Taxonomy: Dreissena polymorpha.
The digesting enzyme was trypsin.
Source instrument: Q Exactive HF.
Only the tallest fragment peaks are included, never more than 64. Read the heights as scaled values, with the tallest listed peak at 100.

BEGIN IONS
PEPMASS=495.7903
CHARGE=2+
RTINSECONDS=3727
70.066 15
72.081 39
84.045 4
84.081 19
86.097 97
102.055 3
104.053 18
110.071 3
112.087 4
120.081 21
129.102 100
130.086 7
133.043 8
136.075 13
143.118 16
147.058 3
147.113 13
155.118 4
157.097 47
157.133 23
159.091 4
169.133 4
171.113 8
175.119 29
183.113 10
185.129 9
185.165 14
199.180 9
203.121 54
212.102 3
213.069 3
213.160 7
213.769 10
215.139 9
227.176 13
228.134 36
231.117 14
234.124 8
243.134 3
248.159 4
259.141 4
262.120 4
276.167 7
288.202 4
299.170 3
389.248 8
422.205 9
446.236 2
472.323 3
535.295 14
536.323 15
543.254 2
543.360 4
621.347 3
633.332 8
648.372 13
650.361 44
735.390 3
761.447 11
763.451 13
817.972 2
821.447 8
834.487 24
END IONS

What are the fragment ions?
175.119 -> y1 +R | 276.167 -> y2 +T | 389.248 -> y3 +I | 536.323 -> y4 +F | 650.361 -> y5 +N | 763.451 -> y6 +I | 834.487 -> y7 +A | 157.097 -> b2 +GV | 228.134 -> b3 +A | 259.141 -> y2-NH3 | 633.332 -> y5-NH3 | 129.102 -> a2 | 143.118 -> int(VA-CO) | 157.133 -> int(AI-CO) | 171.113 -> int(VA) | 185.129 -> int(AI) | 215.139 -> int(IT) | 234.124 -> int(NF-CO) | 262.120 -> int(NF) | 299.170 -> int(AIN) | 446.236 -> int(AINF) | 72.081 -> imm(V) | 86.097 -> imm(L/I) | 112.087 -> imm(R-NH3) | 120.081 -> imm(F)

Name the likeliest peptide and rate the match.
GVAINFITR
P(correct): 0.99

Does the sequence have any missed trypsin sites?
None were missed.

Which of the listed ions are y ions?
y1, y2, y3, y4, y5, y6 and y7.

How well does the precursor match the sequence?
Calculated m/z 495.7902 implies an error of +0.2 ppm.